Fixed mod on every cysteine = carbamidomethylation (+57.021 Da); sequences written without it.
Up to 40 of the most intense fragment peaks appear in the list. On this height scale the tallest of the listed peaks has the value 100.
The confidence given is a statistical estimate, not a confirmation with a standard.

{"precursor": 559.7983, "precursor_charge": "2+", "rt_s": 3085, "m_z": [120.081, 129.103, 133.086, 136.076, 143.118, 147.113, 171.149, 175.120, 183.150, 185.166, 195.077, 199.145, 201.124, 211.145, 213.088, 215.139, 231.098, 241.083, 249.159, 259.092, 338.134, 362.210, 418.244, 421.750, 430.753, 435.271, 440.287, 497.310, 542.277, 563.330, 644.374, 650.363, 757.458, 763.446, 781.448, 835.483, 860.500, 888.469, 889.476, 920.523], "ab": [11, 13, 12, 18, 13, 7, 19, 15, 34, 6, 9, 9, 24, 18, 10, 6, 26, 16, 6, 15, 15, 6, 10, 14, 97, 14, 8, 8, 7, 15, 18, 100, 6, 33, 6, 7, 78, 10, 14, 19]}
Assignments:
- 650.363: y5
- 430.753: y7^2
- 860.500: y7
- 183.150: int(PL-28)
- 763.446: y6
- 231.098: a2
- 201.124: int(LS)
- 211.145: int(PL)
- 241.083: b2-18
- 259.092: b2
- 338.134: b3-18
- 563.330: y4
- 175.120: y1
- 435.271: y3
- 421.750: y7-18^2
- 120.081: imm(F)
- 418.244: y3-17
Candidates:
1. Q(deam)EPLSQFLR - 0.99
Mods: deamidation on Q1 | Chemical formula: C50H79N13O16 | Precursor error: +4.7 ppm | Matched intensity: 69% | Cleavages seen: 6 of 8 | Protein match: Protein POF1B (POF1B, Q8WVV4) | Organism: Homo sapiens | Measured neutral mass: 1117.582 Da | Order taken from the database: Q1-E2, F7-L8

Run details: Organism: Homo sapiens. These are HCD spectra.